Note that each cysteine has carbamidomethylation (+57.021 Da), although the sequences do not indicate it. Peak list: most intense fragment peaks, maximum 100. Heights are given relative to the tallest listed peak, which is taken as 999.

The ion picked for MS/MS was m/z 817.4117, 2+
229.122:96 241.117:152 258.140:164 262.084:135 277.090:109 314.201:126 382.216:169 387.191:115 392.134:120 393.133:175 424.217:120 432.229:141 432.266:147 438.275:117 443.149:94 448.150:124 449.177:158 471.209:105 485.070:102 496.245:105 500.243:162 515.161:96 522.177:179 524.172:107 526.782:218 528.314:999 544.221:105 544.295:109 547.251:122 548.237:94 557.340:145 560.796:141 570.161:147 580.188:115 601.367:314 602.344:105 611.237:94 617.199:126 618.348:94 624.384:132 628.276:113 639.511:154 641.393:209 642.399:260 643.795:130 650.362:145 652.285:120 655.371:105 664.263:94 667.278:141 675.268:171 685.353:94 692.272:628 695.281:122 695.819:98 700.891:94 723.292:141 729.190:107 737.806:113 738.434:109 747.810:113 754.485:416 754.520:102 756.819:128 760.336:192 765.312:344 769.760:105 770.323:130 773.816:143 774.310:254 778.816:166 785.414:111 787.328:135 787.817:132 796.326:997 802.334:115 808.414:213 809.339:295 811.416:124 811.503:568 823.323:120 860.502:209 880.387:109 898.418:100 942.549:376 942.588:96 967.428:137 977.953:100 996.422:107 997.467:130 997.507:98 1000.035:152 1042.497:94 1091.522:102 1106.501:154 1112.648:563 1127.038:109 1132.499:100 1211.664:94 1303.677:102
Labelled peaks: 258.140 y2-NH3 | 262.084 b3 | 393.133 b4 | 522.177 b5 | 528.314 y5 | 624.384 y6-NH3 | 628.276 b7-CH4SO | 641.393 y6 | 692.272 b7 | 754.485 y7 | 785.414 p-CH4SO++ | 808.414 p-H2O++ | 811.503 y8 | 823.323 b8 | 942.549 y9 | 1106.501 b11 | 1112.648 y11
Top candidate: M[+15.9949]GGMEGIMGLLPGVQK - moderate, 70%; else MGGM[+15.9949]EGIMGLLPGVQK - very weak, 25%
The site of the modification is ambiguous.
Protein: Signal recognition particle protein (srp, A0A0H3CCF4)
Location: 344-359
Organism: Caulobacter vibrioides

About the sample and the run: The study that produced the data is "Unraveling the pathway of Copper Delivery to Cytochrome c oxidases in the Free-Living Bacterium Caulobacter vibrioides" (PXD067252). The sample is from Caulobacter vibrioides NA1000. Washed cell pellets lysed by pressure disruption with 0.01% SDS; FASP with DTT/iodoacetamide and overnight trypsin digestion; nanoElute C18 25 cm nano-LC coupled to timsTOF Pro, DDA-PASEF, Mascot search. Conditions of this sample: strain: NA1000; material: whole cells. Peptides were generated by digestion with trypsin. For these measurements the instrument was timsTOF Pro.